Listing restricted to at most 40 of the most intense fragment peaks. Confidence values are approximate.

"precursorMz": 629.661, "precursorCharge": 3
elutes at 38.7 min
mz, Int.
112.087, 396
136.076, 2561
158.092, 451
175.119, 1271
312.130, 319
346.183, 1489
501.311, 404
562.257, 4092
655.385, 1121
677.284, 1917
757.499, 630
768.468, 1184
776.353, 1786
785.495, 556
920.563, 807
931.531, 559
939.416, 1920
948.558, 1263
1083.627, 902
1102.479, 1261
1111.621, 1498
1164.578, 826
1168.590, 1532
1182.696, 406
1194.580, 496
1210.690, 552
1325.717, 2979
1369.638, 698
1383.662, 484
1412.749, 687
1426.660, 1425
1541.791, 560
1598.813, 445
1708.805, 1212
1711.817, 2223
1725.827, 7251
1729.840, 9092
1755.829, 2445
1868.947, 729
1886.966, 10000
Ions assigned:
- 175.119: y1
- 346.183: y3
- 562.257: y5
- 677.284: y6
- 776.353: y7
- 939.416: y8
- 1102.479: y9
- 1369.638: y12
- 1426.660: y13
- 785.495: b5
- 948.558: b6
- 1111.621: b7
- 1210.690: b8
- 1325.717: b9
- 1412.749: b10
- 1541.791: b11
- 1598.813: b12
- 158.092: y1-17
- 501.311: b2-17
- 655.385: b4-17
- 768.468: b5-17
- 931.531: b6-17
- 757.499: a5
- 920.563: a6
- 1083.627: a7
- 1182.696: a8
- 1886.966: p
- 112.087: R-17 immonium
- 136.076: Y immonium
Sequence: (tmtpro)-RGPGLYYVDSEGNR (confidence 99%)
Mods: a TMTpro tag on the N-terminus
Explained intensity: 62%
Protein: Proteasome subunit beta type-5 (Psmb5, P28075)
Precursor neutral mass: 1885.961 Da

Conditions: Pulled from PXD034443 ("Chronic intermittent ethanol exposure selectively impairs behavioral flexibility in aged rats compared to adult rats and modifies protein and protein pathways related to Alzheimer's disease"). Organism(s): Rattus norvegicus. Recorded for this sample: material: hippocampus; time: aged (70 weeks old at start); tmt mix: ethanol gavage and water gavage rats; fraction: 23. The digestion used trypsin. MS/MS acquired on Q Exactive HF.